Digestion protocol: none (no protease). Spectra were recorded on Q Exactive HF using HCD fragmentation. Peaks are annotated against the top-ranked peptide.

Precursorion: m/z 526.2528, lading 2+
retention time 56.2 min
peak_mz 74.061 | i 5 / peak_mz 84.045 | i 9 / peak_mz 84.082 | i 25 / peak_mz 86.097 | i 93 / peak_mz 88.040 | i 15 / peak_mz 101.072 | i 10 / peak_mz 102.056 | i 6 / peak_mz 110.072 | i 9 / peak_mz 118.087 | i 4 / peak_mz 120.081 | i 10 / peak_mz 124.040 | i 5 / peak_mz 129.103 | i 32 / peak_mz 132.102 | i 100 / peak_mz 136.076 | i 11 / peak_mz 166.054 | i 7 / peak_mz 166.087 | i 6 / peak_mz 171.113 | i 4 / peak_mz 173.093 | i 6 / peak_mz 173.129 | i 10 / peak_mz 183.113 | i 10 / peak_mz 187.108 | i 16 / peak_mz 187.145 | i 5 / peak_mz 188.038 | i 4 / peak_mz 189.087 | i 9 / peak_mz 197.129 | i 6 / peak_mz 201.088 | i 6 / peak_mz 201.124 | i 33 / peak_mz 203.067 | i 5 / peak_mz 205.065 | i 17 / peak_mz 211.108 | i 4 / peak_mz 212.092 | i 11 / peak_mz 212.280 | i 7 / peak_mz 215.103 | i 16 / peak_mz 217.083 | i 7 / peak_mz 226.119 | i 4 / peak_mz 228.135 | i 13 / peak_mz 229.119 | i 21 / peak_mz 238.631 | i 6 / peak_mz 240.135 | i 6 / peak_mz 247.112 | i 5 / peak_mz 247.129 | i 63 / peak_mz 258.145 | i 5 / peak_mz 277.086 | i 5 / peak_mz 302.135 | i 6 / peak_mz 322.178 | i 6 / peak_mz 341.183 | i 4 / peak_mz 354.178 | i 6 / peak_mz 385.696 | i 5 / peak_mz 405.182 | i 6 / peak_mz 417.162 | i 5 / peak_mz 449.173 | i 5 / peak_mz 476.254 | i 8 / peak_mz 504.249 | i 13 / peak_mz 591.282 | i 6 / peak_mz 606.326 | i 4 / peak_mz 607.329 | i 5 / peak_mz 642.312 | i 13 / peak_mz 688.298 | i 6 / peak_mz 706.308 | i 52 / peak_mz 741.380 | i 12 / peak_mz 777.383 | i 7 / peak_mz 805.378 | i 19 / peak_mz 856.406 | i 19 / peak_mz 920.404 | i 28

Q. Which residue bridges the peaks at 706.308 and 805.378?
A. The peaks are 99.070 apart, matching valine (V) with residue mass 99.068.

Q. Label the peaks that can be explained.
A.
y1 +L 132.102
y2 +D 247.129
b2 +KE 258.145
b3 +M(ox) 405.182
b4 +V 504.249
b5 +S 591.282
b6 +D 706.308
b7 +V 805.378
b8 +D 920.404
y2-H2O 229.119
b2-H2O 240.135
b3-CH4SO 341.183
b6-CH4SO 642.312
b6-H2O 688.298
b7-CH4SO 741.380
b8-CH4SO 856.406
a4 476.254
a7 777.383
internal-VS 187.108
internal-SD 203.067
internal-DV 215.103
internal-M(ox)V 247.112
internal-EM(ox) 277.086
internal-VSD 302.135
internal-SDVD 417.162
internal-M(ox)VSD 449.173
imm E-H2O 84.045
imm K-NH3 84.082
imm L/I 86.097
imm D 88.040
imm E 102.056

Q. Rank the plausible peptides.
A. KEM(ox)VSDVDL
Conf.: 99%